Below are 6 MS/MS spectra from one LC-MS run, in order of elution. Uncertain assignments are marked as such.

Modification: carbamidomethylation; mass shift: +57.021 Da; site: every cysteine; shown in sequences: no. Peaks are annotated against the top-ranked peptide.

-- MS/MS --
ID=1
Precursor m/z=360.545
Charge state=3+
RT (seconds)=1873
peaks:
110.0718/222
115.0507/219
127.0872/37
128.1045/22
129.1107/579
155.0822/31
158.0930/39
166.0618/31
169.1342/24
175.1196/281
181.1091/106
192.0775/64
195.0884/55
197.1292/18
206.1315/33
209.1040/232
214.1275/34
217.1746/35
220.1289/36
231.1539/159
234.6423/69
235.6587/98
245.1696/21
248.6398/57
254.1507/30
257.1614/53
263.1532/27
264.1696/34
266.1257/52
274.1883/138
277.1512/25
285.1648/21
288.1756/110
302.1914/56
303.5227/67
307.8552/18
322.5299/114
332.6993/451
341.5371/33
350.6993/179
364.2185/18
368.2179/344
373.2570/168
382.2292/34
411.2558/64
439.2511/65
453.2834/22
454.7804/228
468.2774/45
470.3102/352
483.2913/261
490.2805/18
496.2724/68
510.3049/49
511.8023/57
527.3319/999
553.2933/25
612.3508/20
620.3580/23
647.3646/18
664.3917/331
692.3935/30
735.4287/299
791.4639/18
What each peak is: no assignments
Rank 1: no peptide assigned

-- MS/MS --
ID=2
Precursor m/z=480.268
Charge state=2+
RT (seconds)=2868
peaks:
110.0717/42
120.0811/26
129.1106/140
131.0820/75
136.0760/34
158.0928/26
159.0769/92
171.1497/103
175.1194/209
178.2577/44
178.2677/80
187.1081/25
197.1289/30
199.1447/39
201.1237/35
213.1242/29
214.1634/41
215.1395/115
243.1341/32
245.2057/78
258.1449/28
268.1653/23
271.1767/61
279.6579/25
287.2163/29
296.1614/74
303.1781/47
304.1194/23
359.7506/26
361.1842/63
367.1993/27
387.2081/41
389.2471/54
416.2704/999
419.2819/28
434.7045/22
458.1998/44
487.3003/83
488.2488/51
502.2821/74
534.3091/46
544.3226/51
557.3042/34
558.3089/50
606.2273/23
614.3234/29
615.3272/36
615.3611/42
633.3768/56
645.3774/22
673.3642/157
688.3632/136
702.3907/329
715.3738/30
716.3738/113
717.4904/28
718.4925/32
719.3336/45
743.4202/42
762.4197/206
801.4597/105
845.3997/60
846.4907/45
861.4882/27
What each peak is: a2 = 131.0820, y1-NH3 = 158.0928, b2 = 159.0769, y1 = 175.1194, b3 = 258.1449, y2 = 303.1781, y4 = 487.3003, y5 = 615.3611, y6 = 702.3907, y7 = 801.4597
Rank 1: SAVSQALQR
Reliability: good
Runners-up: -

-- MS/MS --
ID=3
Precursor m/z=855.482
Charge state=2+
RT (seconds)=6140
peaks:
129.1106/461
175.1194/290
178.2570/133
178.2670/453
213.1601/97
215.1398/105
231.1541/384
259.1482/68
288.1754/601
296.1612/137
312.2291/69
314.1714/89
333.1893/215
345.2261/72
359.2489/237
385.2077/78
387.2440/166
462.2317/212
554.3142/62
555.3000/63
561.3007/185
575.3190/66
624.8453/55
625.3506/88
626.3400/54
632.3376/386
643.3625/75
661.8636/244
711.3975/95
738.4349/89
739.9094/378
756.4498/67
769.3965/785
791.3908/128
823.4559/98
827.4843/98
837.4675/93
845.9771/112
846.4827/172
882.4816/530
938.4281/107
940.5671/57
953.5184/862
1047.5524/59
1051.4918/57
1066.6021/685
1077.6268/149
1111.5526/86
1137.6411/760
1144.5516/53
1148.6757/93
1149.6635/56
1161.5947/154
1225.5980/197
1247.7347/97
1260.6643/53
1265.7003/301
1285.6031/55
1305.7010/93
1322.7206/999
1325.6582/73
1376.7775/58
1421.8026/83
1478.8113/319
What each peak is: no assignments
Rank 1: no peptide assigned

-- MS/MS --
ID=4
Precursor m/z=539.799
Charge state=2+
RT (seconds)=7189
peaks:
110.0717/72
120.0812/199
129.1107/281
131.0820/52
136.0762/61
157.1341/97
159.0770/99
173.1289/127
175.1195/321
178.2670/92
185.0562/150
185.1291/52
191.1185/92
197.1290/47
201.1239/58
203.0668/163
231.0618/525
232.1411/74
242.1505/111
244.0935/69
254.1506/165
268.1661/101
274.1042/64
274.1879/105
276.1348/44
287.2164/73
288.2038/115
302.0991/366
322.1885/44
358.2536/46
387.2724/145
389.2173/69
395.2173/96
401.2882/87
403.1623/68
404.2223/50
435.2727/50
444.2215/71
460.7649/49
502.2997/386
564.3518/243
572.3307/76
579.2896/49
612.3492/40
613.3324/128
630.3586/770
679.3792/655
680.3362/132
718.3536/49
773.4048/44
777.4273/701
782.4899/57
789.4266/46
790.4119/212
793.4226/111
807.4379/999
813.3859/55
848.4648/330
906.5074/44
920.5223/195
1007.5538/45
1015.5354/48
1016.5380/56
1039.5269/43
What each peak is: immonium F = 120.0812, y1 = 175.1195, y2 = 232.1411, b3-H2O = 268.1661, y5 = 579.2896, y6 = 680.3362, y7 = 793.4226, y8 = 906.5074, y9 = 1007.5538
Rank 1: ATLLTEAFGR
Reliability: good
Runners-up: -
Probable second peptide in the scan: ASIQDYILR, charge 2, m/z 539.80; its peaks: b2 = 159.0770, y2 = 288.2038, y3 = 401.2882, y4 = 564.3518, y5 = 679.3792, y6 = 807.4379, y7 = 920.5223

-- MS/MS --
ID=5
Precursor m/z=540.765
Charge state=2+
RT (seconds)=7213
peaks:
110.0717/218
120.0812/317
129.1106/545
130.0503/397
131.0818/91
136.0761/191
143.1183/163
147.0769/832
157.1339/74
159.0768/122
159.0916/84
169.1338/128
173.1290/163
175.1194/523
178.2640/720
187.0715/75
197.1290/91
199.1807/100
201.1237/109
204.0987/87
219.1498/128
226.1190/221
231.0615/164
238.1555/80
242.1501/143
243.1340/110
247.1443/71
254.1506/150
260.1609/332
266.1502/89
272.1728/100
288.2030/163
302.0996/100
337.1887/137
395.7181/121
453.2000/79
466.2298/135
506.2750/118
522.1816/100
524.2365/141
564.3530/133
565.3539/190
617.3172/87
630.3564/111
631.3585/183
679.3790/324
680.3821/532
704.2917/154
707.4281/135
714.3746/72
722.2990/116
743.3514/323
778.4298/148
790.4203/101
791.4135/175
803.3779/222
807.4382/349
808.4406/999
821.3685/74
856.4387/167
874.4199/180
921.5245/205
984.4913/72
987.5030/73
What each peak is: immonium F = 120.0812, y1-NH3 = 130.0503, y1 = 147.0769, a2 = 219.1498, y2-H2O = 242.1501, y2-NH3 = 243.1340, b2 = 247.1443, y2 = 260.1609, b7-H2O = 704.2917, b7 = 722.2990, b8 = 821.3685
Rank 1: VFGDSDTVLQ
Reliability: fair
Runners-up: -

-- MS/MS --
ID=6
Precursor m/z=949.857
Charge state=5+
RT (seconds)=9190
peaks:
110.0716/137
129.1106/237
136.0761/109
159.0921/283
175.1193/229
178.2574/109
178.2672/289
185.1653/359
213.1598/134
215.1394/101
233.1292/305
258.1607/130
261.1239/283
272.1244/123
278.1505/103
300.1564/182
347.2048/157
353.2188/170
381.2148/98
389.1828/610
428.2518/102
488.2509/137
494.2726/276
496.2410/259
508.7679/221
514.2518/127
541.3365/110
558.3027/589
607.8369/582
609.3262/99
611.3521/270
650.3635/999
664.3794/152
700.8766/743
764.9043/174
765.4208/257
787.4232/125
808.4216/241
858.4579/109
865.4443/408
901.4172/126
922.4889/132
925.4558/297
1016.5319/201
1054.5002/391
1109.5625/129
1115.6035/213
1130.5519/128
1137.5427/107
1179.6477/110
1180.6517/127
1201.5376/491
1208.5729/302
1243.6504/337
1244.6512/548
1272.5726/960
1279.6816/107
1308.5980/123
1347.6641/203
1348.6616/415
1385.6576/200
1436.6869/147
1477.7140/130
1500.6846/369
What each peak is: no assignments
Rank 1: unknown

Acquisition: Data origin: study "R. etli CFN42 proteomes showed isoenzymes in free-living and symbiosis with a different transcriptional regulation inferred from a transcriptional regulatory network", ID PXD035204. The sample derives from Rhizobium etli CFN 42. Comparative proteomics of Rhizobium etli CFN42 grown free-living for 6 h in ammonium-succinate minimal medium versus bacteroids isolated from Phaseolus vulgaris nodules at 18 days post-inoculation. Protein profiles were used to identify condition-specific isoenzymes and to infer transcriptional regulatory networks for each state. The sample: strain: CFN42; material: free-living cells; setting: free-living culture; time: 6 h growth; medium: minimal medium with ammonium chloride and succinate. Enzyme used for proteolysis: trypsin. MS instrument: LTQ | fragmentation: HCD.